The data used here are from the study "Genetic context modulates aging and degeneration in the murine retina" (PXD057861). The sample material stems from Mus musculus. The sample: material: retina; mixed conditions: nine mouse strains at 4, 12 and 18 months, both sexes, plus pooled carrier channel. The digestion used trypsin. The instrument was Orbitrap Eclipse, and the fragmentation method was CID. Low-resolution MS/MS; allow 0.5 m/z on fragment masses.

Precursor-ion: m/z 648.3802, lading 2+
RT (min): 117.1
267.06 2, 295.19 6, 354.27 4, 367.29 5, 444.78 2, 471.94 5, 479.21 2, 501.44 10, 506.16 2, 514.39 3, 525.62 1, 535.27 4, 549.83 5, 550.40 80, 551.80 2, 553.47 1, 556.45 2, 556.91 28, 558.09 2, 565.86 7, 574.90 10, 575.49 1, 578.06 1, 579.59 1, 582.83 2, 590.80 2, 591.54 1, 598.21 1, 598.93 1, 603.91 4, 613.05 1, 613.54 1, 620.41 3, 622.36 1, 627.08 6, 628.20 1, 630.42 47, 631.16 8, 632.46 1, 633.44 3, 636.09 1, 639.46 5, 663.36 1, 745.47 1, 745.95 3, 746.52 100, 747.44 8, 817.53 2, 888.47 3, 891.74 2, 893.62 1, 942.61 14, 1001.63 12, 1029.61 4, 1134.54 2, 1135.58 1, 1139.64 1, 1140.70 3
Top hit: (+304.21)-GLSAIPVSTF
Estimated probability: 50%
Matched peaks: y3 354.27 | y5 550.40 | b4 633.44 | parent-H2O++ 639.46 | b5 746.52 | b5 M+1 747.44 | b7 942.61 | a8 1001.63 | b8 1029.61